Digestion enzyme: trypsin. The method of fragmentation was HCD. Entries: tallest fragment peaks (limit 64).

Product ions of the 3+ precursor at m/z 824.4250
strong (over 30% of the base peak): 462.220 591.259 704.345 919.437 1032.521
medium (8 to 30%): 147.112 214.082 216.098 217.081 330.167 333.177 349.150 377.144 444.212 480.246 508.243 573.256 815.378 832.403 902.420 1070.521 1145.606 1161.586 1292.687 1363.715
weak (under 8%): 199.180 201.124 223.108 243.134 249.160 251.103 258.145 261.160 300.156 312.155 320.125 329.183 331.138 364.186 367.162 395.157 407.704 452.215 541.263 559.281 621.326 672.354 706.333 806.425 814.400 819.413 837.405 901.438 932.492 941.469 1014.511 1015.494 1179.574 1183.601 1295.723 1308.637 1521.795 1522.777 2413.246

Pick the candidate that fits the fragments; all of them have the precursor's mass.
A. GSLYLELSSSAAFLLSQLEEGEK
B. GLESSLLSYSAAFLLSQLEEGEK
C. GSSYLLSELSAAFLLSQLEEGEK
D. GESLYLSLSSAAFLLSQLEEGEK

Chosen: C (GSSYLLSELSAAFLLSQLEEGEK).

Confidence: 99%
Peak identities:
919.437 y8
1032.521 y9
704.345 y6
462.220 y4
591.259 y5
333.177 y3
1145.606 y10
832.403 y7
815.378 y7-17
1292.687 y11
1363.715 y12
480.246 a5
377.144 b4-18
444.212 y4-18
216.098 SQ internal
573.256 y5-18
147.112 y1
1161.586 b12-18
214.082 b3-18
330.167 LSE internal
508.243 b5
902.420 y8-17
217.081 SE internal
329.183 LSQ internal
1015.494 y9-17
201.124 LS internal
312.155 LSE-18 internal
1179.574 b12
1308.637 b13-18
261.160 FL internal
837.405 b8
901.438 y8-18
364.186 SYL internal
243.134 EL internal
621.326 b6
367.162 a4
251.103 SY internal
395.157 b4
1014.511 y9-18
407.704 y7-18^2
1521.795 y14
223.108 SY-28 internal
814.400 y7-18
258.145 y2-18